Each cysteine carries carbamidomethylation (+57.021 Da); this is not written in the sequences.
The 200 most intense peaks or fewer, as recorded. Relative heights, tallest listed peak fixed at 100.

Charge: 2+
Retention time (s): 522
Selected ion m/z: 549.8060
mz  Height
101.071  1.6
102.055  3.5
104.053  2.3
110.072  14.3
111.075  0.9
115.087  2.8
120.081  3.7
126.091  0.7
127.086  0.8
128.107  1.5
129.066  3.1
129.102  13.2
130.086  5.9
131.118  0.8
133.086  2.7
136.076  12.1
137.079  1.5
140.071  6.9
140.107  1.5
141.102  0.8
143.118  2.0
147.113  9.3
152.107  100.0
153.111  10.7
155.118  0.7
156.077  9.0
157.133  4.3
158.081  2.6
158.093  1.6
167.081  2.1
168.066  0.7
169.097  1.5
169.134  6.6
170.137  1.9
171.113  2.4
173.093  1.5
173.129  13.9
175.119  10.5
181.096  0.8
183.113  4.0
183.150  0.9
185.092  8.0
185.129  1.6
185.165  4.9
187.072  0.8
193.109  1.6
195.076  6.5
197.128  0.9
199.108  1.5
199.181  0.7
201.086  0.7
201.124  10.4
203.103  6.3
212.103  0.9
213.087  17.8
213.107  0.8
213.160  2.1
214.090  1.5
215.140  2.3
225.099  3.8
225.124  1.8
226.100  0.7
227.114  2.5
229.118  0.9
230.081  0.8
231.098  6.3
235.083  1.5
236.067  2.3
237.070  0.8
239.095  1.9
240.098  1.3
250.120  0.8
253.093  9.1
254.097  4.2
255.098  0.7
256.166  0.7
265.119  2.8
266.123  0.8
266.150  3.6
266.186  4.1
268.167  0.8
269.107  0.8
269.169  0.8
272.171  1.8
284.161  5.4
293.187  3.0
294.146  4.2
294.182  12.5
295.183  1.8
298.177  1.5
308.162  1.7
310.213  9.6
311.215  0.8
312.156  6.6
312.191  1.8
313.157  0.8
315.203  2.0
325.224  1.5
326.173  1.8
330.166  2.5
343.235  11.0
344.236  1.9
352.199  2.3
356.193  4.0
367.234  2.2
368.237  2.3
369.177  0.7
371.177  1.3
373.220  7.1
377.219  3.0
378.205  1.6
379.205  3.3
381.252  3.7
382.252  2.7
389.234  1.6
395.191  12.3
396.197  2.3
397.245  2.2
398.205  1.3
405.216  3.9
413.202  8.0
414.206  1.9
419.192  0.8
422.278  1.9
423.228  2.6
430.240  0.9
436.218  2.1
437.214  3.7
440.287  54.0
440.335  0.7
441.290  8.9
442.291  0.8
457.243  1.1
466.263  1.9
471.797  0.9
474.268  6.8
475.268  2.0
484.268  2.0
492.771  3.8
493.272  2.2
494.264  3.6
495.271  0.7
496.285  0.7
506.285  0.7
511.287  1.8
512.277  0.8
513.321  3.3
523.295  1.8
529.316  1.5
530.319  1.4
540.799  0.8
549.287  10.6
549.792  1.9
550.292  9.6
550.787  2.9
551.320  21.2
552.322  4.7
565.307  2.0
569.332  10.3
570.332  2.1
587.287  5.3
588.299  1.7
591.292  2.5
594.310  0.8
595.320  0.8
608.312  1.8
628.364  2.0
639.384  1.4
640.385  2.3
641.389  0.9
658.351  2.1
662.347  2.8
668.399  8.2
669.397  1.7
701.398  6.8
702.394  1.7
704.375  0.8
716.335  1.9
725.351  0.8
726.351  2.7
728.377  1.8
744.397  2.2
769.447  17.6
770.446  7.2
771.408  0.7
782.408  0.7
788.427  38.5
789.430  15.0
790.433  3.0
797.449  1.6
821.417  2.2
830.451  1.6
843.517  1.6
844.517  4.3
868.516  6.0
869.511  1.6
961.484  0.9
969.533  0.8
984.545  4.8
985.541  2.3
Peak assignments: 102.06 a1, 129.10 y1-18, 130.09 y1-17, 147.11 y1, 203.10 a2, 213.09 b2-18, 214.09 b2-18 13C, 231.10 b2, 308.16 int VEP-18, 312.16 b3-18, 313.16 b3-18 13C, 325.22 y2-18, 326.17 int VEP, 330.17 b3, 343.24 y2, 344.24 y2 13C, 405.22 int EPK[Crotonyl]-18, 413.20 b4-18, 414.21 b4-18 13C, 422.28 y3-18, 423.23 int EPK[Crotonyl], 440.29 y3, 441.29 y3 13C, 442.29 y3 13C2, 512.28 b5-18, 540.80 precursor-18^2, 551.32 y4-18, 552.32 y4-18 13C, 569.33 y4, 570.33 y4 13C, 668.40 y5, 669.40 y5 13C, 769.45 y6, 770.45 y6 13C, 868.52 y7, 869.51 y7 13C
Call: ETVTVEPK[Crotonyl]K
Estimated confidence: secure
Calculated mass: 1097.5968 Da
Error: +0.6 ppm
Cleavages seen: 7 of 8
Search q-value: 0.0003
From protein: Uridine kinase (udk, P0A8F6)
Residues: 105-113
Residues whose order the peaks leave open: E1-T2

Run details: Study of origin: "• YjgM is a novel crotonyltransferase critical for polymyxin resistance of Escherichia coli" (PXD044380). Sample: Escherichia coli. Proteolysis was carried out with trypsin. Mass spectrometer: Q Exactive. Fragmentation method: HCD.